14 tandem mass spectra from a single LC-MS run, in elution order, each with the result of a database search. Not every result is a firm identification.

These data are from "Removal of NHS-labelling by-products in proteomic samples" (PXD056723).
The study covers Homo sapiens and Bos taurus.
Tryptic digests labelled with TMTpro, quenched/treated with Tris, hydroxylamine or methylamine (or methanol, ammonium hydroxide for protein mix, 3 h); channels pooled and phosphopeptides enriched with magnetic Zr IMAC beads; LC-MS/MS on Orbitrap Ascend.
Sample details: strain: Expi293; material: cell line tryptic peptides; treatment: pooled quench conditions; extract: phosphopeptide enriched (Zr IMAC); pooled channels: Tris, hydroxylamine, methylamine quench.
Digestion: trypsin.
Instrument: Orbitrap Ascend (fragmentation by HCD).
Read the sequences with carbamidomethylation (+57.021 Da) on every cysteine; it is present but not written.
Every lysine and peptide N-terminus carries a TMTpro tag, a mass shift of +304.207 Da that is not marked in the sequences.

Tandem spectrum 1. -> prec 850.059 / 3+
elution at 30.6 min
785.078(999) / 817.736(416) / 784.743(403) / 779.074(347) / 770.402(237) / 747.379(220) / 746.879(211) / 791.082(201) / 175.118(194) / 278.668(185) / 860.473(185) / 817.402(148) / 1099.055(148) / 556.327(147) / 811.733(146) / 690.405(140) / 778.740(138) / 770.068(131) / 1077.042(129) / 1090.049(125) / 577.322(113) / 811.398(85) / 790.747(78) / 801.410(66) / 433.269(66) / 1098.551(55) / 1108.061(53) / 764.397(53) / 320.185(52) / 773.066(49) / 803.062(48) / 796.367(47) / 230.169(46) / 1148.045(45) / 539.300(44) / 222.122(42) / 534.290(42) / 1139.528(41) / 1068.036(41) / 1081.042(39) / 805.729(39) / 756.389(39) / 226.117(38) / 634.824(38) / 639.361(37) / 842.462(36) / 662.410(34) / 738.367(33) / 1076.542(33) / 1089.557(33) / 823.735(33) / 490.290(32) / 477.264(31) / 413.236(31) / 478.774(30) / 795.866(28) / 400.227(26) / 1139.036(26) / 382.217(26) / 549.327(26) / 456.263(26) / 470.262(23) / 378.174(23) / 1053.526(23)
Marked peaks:
  175.12 y1 +R
  556.33 y4 +PQR
  278.67 y4(2+)
  795.87 y13(2+)
  433.27 b1 +Q
  490.29 b2 +G
  577.32 b3 +S
  690.41 b4 +I
  539.30 y4-NH3
  639.36 y5-H3PO4
  320.19 y5-H3PO4(2+)
  413.24 y7-H3PO4(2+)
  477.26 y8-H3PO4(2+)
  746.88 y13-H3PO4(2+)
  860.47 b6-H3PO4
  549.33 a3
  662.41 a4
  817.40 prec-H3PO4(3+)
  382.22 internal-PQR
  747.38 y13-H3PO4(2+) M+1
  796.37 y13(2+) M+1
  817.74 prec-H3PO4(3+) M+1
Leading candidate: QGSITS[Phospho]PQANEQSVT[Phospho]PQRR
Confidence: 90%
Lower-ranked matches: QGSIT[Phospho]SPQANEQSVT[Phospho]PQRR, 5%
The doubt is over which residue is modified.
Mods: phosphorylation on S6 and phosphorylation on T15; Formula: C92[13C]7H169N31[15N]2O41P2; Protein match: Serine/arginine repetitive matrix protein 2 (SRRM2, Q9UQ35); Measured neutral mass: 2547.155 Da

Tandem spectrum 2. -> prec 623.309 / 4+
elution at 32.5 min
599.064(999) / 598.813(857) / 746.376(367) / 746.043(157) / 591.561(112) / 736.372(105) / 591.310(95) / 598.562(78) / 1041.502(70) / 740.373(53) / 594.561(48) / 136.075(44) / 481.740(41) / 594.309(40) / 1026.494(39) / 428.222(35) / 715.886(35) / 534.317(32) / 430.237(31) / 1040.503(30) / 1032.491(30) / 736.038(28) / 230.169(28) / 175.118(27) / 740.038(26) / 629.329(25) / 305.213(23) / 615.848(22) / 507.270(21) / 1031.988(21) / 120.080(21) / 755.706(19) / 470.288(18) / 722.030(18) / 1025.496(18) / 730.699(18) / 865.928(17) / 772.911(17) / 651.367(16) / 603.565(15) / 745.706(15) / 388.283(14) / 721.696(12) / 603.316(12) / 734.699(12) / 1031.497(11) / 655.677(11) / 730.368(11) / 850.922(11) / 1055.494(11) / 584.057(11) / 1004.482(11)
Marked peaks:
  175.12 y1 +R
  507.27 b2 +SD
  470.29 b3(2+) +K
  534.32 b4(2+) +Q
  615.85 b5(2+) +Y
  651.37 b6(2+) +A
  715.89 b7(2+) +E
  772.91 b8(2+) +N
  655.68 b11(3+) +YTR
  428.22 y4-H3PO4
  481.74 y8-H3PO4(2+)
  598.81 prec-H3PO4(4+)
  136.08 immonium Y
  305.21 tag ion
  599.06 prec-H3PO4(4+) M+1
Leading candidate: SDKQYAENYTRPS[Phospho]SR
Confidence: 45%
Lower-ranked matches: SDKQYAENYTRPSS[Phospho]R, 40%; SDKQYAENYT[Phospho]RPSSR, 10%
The doubt is over which residue is modified.
Measured neutral mass: 2489.207 Da

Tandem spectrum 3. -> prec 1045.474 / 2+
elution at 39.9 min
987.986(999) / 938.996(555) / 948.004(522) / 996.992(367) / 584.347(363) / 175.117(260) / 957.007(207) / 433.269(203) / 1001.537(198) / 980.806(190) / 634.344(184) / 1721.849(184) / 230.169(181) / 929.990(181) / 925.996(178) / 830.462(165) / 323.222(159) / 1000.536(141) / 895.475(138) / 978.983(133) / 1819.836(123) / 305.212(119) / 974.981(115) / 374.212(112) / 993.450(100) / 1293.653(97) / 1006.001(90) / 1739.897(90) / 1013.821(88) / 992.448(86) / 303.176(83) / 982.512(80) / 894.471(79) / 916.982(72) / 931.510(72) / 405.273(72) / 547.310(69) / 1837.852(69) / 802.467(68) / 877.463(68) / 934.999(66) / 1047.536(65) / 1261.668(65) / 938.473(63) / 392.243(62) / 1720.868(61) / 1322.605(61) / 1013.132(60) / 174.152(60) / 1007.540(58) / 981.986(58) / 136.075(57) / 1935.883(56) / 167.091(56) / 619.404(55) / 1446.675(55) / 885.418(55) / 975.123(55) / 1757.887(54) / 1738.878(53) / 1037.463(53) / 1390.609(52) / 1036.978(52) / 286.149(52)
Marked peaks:
  175.12 y1 +R
  303.18 y2 +Q
  374.21 y3 +A
  584.35 y5 +PL
  992.45 y9
  433.27 b1 +Q
  547.31 b2 +N
  634.34 b3 +S
  830.46 b5 +PV
  931.51 b6 +T
  286.15 y2-NH3
  894.47 y9-H3PO4
  1000.54 b7-H3PO4
  405.27 a1
  802.47 a5
  305.21 tag ion
  993.45 y9 M+1
Leading candidate: QNSPVTS[Phospho]PGSS[Phospho]PLAQR
Confidence: 90%
Lower-ranked matches: QNSPVTS[Phospho]PGS[Phospho]SPLAQR, 10%
The doubt is over which residue is modified.
Mods: phosphorylation on S7 and phosphorylation on S11; Formula: C75[13C]7H139N23[15N]2O34P2; Measured neutral mass: 2088.933 Da

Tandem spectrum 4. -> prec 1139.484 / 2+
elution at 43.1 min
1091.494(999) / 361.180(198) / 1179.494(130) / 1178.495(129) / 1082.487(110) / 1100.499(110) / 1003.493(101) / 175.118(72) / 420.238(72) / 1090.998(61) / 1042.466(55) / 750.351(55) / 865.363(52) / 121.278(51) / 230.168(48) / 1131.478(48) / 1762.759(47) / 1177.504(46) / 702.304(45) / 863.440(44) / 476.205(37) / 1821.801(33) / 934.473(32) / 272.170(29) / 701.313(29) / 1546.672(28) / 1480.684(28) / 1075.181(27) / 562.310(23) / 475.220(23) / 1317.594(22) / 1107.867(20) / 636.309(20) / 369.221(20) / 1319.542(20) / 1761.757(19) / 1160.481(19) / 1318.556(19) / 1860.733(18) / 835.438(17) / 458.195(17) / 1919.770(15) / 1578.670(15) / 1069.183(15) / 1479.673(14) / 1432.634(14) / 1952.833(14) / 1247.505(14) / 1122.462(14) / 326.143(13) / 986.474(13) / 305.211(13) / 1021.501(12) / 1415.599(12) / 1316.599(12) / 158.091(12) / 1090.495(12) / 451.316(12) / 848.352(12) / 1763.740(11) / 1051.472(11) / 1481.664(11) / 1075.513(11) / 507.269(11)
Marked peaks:
  175.12 y1 +R
  361.18 y3 +GE
  475.22 y4 +N
  701.31 y6 +PE
  1177.50 y10
  420.24 b1 +D
  507.27 b2 +S
  636.31 b3 +E
  750.35 b4 +N
  863.44 b5 +L
  934.47 b6 +A
  158.09 y1-NH3
  458.20 y4-NH3
  1160.48 y10-NH3
  1003.49 b7-H3PO4
  1479.67 b11-H3PO4
  835.44 a5
  1090.50 prec-H3PO4(2+)
  305.21 tag ion
Leading candidate: DSENLAS[Phospho]PSEYPENGER
Confidence: 98%
Mods: phosphorylation on S7; Formula: C85[13C]7H142N23[15N]2O40P; Protein match: Nuclear pore complex protein Nup98-Nup96 (NUP98, P52948); Measured neutral mass: 2276.953 Da

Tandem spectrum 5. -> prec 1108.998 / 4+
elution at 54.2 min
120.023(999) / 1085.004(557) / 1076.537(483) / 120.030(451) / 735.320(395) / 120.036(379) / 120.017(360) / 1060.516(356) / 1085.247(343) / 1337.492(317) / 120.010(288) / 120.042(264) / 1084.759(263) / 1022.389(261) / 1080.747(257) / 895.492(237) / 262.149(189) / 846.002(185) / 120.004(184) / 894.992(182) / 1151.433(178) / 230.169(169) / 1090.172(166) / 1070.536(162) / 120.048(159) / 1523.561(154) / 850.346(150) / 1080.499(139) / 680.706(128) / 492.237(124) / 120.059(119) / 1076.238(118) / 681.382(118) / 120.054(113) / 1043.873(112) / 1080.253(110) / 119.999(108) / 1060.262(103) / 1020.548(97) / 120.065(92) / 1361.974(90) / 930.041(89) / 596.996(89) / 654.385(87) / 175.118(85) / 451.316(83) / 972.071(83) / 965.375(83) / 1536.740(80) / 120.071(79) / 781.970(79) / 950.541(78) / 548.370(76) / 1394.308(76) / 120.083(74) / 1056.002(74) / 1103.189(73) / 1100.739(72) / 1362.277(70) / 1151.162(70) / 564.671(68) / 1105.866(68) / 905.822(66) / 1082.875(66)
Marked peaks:
  175.12 y1 +R
  262.15 y2 +S
  492.24 y4 +TE
  735.32 y7 +GGE
  850.35 y8 +D
  965.38 y9 +D
  1022.39 y10 +G
  1151.43 y11 +E
  1337.49 y13 +GE
  1523.56 y15 +GE
  894.99 b10(2+)
  597.00 b10(3+)
  781.97 b9-H3PO4(2+)
  846.00 b10-H3PO4(2+)
  930.04 b12-H3PO4(2+)
  1020.55 b13-H3PO4(2+)
  895.49 b10(2+) M+1
Leading candidate: RLSES[Phospho]SALKQPAT[Phospho]PTAAESSEGEGEEGDDGGETESR
Confidence: 25%
Lower-ranked matches: RLSESS[Phospho]ALKQPAT[Phospho]PTAAESSEGEGEEGDDGGETESR, 25%; RLS[Phospho]ESSALKQPAT[Phospho]PTAAESSEGEGEEGDDGGETESR, 15%
The doubt is over which residue is modified.
Measured neutral mass: 4431.963 Da

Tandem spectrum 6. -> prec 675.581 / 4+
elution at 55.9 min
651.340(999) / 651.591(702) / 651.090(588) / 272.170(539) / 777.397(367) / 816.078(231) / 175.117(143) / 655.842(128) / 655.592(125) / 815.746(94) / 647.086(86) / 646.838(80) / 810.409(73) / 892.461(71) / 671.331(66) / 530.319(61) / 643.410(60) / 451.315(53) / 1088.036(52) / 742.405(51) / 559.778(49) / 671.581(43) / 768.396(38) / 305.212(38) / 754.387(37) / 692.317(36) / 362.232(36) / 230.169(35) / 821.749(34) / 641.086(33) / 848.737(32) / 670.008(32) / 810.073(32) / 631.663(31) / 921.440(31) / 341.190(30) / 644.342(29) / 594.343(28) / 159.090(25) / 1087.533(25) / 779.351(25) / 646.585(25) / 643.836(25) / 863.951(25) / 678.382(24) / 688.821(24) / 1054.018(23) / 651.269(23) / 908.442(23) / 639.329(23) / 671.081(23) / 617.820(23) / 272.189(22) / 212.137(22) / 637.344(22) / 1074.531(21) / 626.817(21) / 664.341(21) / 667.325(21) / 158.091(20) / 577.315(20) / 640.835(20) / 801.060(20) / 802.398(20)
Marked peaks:
  175.12 y1 +R
  272.17 y2 +P
  692.32 y5 +PRS[Phospho]
  779.35 y6 +S
  362.23 b1 +G
  530.32 b3 +PA
  643.41 b4 +L
  742.41 b11(2+)
  863.95 b13(2+) +WG
  892.46 b14(2+) +G
  670.01 b16(3+) +HS
  754.39 b18(3+) +PR
  158.09 y1-NH3
  341.19 y3-H3PO4
  594.34 y5-H3PO4
  559.78 y10-H3PO4(2+)
  688.82 y12-H3PO4(2+)
  651.09 prec-H3PO4(4+)
  671.08 prec-H2O(4+)
  671.33 prec-NH3(4+)
  159.09 immonium W
  305.21 tag ion
  651.34 prec-H3PO4(4+) M+1
  651.59 prec-H3PO4(4+) M+2
  671.58 prec-NH3(4+) M+1
Leading candidate: GPALTPIRDEEWGGHSPRS[Phospho]PR
Confidence: 98%
Mods: phosphorylation on S19; Formula: C108[13C]7H181N34[15N]2O37P; Protein match: Lipolysis-stimulated lipoprotein receptor (LSR, Q86X29); Measured neutral mass: 2698.295 Da

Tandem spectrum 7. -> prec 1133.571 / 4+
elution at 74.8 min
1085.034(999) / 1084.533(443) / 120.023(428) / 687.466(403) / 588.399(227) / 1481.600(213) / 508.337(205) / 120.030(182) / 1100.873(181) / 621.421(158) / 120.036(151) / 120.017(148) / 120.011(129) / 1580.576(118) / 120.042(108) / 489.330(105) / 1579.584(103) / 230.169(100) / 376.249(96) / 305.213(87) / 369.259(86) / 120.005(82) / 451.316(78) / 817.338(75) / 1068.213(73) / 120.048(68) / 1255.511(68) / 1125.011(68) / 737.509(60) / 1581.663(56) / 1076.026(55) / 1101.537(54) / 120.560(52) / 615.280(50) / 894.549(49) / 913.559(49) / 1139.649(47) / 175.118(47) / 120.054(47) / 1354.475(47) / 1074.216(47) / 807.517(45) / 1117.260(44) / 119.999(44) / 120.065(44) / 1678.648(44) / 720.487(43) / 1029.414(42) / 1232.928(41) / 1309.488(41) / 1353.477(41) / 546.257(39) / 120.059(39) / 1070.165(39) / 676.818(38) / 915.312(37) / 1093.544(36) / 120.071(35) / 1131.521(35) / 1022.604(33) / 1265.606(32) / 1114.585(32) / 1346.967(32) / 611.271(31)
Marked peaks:
  451.32 y1 +K
  508.34 y2 +G
  621.42 y3 +L
  720.49 y4 +V
  807.52 y5 +S
  894.55 y6 +S
  1022.60 y7 +Q
  676.82 b11(2+)
  611.27 b10-H2O(2+)
  305.21 tag ion
Leading candidate: M[Oxidation]SHSSSGSASLSQVS[Phospho]PGKETDQTETVSVQSSVLGK
Confidence: 20%
Lower-ranked matches: M[Oxidation]SHSSSGSASLSQVSPGKETDQTETVS[Phospho]VQSSVLGK, 10%
The doubt is over which residue is modified.
Measured neutral mass: 4530.255 Da

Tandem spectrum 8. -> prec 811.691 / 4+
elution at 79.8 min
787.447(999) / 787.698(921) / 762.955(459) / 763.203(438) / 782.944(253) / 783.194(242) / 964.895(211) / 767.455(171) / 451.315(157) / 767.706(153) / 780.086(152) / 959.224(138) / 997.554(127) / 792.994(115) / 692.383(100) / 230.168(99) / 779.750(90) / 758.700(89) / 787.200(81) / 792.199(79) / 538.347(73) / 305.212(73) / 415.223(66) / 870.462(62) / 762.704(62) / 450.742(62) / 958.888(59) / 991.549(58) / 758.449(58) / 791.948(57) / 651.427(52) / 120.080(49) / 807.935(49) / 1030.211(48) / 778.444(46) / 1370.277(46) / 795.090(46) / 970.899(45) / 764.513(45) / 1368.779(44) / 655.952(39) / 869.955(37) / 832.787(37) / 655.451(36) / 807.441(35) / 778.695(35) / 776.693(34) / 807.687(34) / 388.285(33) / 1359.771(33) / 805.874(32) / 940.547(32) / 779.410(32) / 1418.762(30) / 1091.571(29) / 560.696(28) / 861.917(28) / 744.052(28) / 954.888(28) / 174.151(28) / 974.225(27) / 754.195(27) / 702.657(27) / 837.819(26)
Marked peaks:
  451.32 y1 +K
  538.35 y2 +S
  651.43 y3 +L
  764.51 y4 +I
  655.45 y6(2+) +LK
  692.38 b4
  415.22 b5(2+) +H
  450.74 b6(2+) +A
  787.20 prec-H3PO4(4+)
  305.21 tag ion
  655.95 y6(2+) M+1
Leading candidate: TSAQHALTSVS[Phospho]RGSS[Phospho]LKILSK
Confidence: 15%
Lower-ranked matches: TSAQHALTSVSRGS[Phospho]S[Phospho]LKILSK, 15%; TSAQHALTSVS[Phospho]RGS[Phospho]SLKILSK, 10%; TSAQHALTS[Phospho]VSRGSS[Phospho]LKILSK, 10%
The doubt is over which residue is modified.
Measured neutral mass: 3242.735 Da

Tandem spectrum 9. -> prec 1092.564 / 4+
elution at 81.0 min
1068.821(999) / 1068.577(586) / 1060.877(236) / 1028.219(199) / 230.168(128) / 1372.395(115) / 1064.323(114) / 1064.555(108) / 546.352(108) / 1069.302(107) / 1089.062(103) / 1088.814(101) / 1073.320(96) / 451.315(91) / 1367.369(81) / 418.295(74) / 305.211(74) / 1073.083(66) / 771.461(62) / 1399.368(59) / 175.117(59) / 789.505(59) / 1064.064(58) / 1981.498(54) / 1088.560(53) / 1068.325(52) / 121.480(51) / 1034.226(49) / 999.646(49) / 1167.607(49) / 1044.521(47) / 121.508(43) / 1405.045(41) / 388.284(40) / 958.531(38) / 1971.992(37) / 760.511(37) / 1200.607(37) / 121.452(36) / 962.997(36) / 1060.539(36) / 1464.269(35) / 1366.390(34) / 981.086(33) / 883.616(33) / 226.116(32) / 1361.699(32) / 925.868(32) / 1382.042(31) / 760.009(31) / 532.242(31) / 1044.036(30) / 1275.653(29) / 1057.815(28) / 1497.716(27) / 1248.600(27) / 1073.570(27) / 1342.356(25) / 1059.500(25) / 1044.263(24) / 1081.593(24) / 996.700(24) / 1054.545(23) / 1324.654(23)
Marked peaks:
  451.32 y1 +K
  883.62 y2 +K
  996.70 y3 +L
  760.01 y8(2+)
  418.30 b1 +I
  546.35 b2 +Q
  771.46 b4 +PQ
  1324.65 b9
  305.21 tag ion
  760.51 y8(2+) M+1
Leading candidate: IQPQPPDEDGDHS[Phospho]DKEDEQPQVVVLKK
Confidence: 90%
Mods: phosphorylation on S13; Formula: C163[13C]28H309N40[15N]8O64P; Protein match: Uncharacterized protein KIAA1143 (KIAA1143, Q96AT1); Measured neutral mass: 4366.227 Da

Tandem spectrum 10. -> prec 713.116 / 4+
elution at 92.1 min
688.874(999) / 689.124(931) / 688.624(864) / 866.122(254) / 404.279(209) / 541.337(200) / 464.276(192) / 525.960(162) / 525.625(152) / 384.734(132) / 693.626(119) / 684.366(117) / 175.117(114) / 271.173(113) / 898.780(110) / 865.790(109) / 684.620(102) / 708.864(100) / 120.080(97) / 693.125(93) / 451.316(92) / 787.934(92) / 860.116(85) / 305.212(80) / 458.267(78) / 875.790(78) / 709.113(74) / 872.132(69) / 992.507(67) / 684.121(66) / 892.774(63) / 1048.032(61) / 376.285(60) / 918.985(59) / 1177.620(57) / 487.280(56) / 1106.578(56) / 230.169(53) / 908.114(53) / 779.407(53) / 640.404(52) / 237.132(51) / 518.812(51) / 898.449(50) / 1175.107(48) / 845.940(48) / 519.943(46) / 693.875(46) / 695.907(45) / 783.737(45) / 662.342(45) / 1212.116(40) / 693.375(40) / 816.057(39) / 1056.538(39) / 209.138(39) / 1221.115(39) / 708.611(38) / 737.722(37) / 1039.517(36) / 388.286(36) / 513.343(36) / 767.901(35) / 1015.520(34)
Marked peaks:
  175.12 y1 +R
  518.81 y6(2+)
  695.91 y9(2+) +PTR
  464.28 y9(3+)
  779.41 y10(2+) +S[Phospho]
  519.94 y10(3+)
  816.06 y17(3+)
  404.28 b1 +V
  541.34 b2 +H
  271.17 b2(2+)
  640.40 b3 +V
  384.73 b4(2+) +Q
  458.27 b5(2+) +F
  1177.62 b7 +FD
  787.93 y11-H3PO4(2+)
  918.99 y13-H3PO4(2+)
  992.51 y14-H3PO4(2+)
  1056.54 y15-H3PO4(2+)
  376.29 a1
  513.34 a2
  688.62 prec-H3PO4(4+)
  708.61 prec-H2O(4+)
  708.86 prec-NH3(4+)
  120.08 immonium F
  305.21 tag ion
  688.87 prec-H3PO4(4+) M+1
  689.12 prec-H3PO4(4+) M+2
  709.11 prec-NH3(4+) M+1
Leading candidate: VHVQFFDDS[Phospho]PTRGWVSKR
Confidence: 95%
Mods: phosphorylation on S9; Formula: C114[13C]14H196N31[15N]4O36P; Protein match: DNA mismatch repair protein Msh6 (MSH6, P52701); Measured neutral mass: 2848.435 Da

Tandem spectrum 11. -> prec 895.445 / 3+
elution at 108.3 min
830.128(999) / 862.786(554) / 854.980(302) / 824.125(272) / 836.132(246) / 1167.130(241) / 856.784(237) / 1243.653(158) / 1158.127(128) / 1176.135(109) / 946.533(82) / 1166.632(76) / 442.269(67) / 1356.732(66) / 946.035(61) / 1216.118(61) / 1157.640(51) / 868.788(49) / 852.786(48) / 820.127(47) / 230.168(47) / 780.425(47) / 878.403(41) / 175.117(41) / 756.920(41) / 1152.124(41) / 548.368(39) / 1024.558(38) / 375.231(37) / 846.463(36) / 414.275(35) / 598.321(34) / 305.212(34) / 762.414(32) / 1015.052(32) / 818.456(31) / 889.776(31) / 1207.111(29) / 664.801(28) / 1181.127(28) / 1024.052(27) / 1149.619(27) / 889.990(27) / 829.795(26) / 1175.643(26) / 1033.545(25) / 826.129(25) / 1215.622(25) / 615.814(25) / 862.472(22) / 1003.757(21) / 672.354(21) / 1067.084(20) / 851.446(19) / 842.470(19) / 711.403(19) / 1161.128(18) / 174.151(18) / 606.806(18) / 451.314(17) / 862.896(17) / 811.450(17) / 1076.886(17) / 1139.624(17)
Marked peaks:
  175.12 y1 +R
  375.23 y3 +LS
  1243.65 y12
  1356.73 y13 +L
  756.92 y14(2+) +R
  854.98 y16(2+) +PV
  442.27 b1 +H
  664.80 b8(2+)
  846.46 y16-NH3(2+)
  946.04 y18-H3PO4(2+)
  598.32 b3-H3PO4
  711.40 b4-H3PO4
  878.40 b5-H3PO4
  615.81 b8-H3PO4(2+)
  672.35 b9-H3PO4(2+)
  414.28 a1
  862.79 prec-H3PO4(3+)
  889.78 prec-NH3(3+)
  305.21 tag ion
  946.53 y18-H3PO4(2+) M+1
Leading candidate: HSS[Phospho]IS[Phospho]PVRLPLNSSLGAELSR
Confidence: 65%
Lower-ranked matches: HS[Phospho]SIS[Phospho]PVRLPLNSSLGAELSR, 35%
The doubt is over which residue is modified.
Measured neutral mass: 2683.313 Da

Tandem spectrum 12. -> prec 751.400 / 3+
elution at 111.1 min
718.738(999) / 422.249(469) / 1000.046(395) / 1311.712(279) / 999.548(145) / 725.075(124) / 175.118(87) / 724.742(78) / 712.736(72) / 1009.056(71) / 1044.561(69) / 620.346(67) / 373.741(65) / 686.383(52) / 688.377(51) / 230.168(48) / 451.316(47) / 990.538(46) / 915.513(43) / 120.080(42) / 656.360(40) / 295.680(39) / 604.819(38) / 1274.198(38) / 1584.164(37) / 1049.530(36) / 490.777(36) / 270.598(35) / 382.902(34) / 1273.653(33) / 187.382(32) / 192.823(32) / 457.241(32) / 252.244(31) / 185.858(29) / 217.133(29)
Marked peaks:
  175.12 y1 +R
  915.51 y9
  1044.56 y10 +E
  1311.71 y13 +PGL
  656.36 y13(2+)
  295.68 b2(2+) +ER
  604.82 b8(2+)
  422.25 b5-H3PO4(2+)
  620.35 b9-H3PO4(2+)
  990.54 b17-H3PO4(2+)
  718.74 prec-H3PO4(3+)
Leading candidate: ERALS[Phospho]PGLEESGLGLLAR
Confidence: 90%
Mods: phosphorylation on S5; Formula: C88[13C]7H164N25[15N]2O33P; Measured neutral mass: 2251.178 Da

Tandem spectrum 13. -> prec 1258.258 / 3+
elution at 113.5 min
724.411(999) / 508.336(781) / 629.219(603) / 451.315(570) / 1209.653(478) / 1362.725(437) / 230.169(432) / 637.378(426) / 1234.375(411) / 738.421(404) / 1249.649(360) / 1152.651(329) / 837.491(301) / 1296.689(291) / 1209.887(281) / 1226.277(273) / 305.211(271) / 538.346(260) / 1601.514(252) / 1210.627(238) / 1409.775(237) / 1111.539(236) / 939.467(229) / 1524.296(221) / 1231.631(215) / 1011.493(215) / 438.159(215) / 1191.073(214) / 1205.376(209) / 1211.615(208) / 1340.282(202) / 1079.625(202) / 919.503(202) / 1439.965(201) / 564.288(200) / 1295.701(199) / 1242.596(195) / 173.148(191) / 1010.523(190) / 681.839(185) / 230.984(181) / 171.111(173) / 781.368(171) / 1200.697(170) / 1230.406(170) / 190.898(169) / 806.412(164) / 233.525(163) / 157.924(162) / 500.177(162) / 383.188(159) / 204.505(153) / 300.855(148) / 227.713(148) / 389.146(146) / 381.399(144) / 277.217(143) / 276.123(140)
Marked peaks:
  451.32 y1 +K
  538.35 y2 +S
  564.29 b3 +GSD
  806.41 b5 +EL
  919.50 b6 +L
  1249.65 b10
  1362.73 b11 +L
  1231.63 b10-H2O
  305.21 tag ion
Leading candidate: GSDELLSGSVLSS[Phospho]PNSNMSSMVVTANGNDSK
Confidence: 30%
Lower-ranked matches: GSDELLSGSVLSSPNSNMSSMVVT[Phospho]ANGNDSK, 30%; GSDELLSGSVLSSPNSNMS[Phospho]SMVVTANGNDSK, 5%; GSDELLSGSVLSSPNSNMSS[Phospho]MVVTANGNDSK, 5%
The doubt is over which residue is modified.
Measured neutral mass: 3771.752 Da

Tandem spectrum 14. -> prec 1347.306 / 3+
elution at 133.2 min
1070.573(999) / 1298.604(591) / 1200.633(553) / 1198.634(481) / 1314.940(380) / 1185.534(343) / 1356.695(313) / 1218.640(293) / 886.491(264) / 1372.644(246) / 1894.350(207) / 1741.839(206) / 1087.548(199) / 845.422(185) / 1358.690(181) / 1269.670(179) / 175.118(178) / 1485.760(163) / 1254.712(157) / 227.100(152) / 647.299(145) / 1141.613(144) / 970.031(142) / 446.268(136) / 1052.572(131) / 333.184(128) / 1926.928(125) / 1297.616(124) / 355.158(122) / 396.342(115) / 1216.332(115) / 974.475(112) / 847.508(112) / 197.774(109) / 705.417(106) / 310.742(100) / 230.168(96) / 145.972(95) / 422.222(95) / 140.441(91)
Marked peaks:
  175.12 y1 +R
  333.18 y3 +AS
  446.27 y4 +L
  886.49 y8
  1070.57 y10 +PS
  1141.61 y11 +A
  1198.63 y12 +G
  1269.67 y13 +A
  1356.70 y14 +S
  1741.84 y18
  1185.53 b8
  1298.60 b9 +L
  1052.57 y10-H2O
  845.42 b6-H3PO4
  974.48 b7-H3PO4
  1087.55 b8-H3PO4
  1200.63 b9-H3PO4
  227.10 internal-EP
  355.16 internal-PEQ
  647.30 internal-PLGYSE
Leading candidate: EGS[Phospho]LGDELLPLGYSEPEQQEGASAGAPSPTLELASR
Confidence: 90%
Mods: phosphorylation on S3; Formula: C164[13C]7H273N42[15N]2O66P; Protein match: BTB/POZ domain-containing protein KCTD12 (KCTD12, Q96CX2); Measured neutral mass: 4038.896 Da